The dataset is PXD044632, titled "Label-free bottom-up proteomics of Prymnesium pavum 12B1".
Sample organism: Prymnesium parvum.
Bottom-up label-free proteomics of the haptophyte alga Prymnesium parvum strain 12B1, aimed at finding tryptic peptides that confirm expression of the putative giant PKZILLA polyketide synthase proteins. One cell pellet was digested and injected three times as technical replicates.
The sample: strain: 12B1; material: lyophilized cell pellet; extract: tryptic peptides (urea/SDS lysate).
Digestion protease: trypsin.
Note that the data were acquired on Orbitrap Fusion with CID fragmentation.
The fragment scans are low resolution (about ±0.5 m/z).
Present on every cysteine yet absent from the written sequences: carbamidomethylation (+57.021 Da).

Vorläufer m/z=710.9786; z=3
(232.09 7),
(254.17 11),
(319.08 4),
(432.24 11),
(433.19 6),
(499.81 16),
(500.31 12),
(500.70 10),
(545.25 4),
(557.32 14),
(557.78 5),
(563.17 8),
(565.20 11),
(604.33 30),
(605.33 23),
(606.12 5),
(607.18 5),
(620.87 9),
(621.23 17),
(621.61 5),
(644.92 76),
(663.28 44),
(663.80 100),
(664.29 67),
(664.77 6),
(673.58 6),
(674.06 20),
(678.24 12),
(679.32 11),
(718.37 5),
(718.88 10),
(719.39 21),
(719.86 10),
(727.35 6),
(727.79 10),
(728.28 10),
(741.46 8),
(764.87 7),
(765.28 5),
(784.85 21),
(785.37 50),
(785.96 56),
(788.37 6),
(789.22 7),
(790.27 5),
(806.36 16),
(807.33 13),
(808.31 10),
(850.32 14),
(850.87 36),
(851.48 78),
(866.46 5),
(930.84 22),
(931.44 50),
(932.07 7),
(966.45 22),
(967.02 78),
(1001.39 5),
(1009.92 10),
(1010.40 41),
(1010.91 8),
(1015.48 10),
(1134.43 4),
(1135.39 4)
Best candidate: ISACMDQPDDSGLHPFQGR
Match confidence: 0.99
Elemental formula: C88H135N27O31S2 | Bonds covered: 11 of 18 | Protein: GH16 domain-containing protein (AB1Y20_021127, A0AB34JIR1) | Residues: 192-210
Fragment matches:
y2: 232.09
y5: 604.33
y6: 741.46
y9²⁺: 499.81
y10²⁺: 557.32
y12²⁺: 663.80
y13²⁺: 727.79
y14²⁺: 784.85
y15²⁺: 850.87
y16²⁺: 930.84
y16³⁺: 620.87
y18²⁺: 1009.92
y18³⁺: 673.58
b4: 432.24
b5: 563.17
b6: 678.24
b7: 806.36
y13-H2O²⁺: 718.37
b5-H2O: 545.25
b7-H2O: 788.37
b7-NH3: 789.22
b3-H2O or y4²⁺: 254.17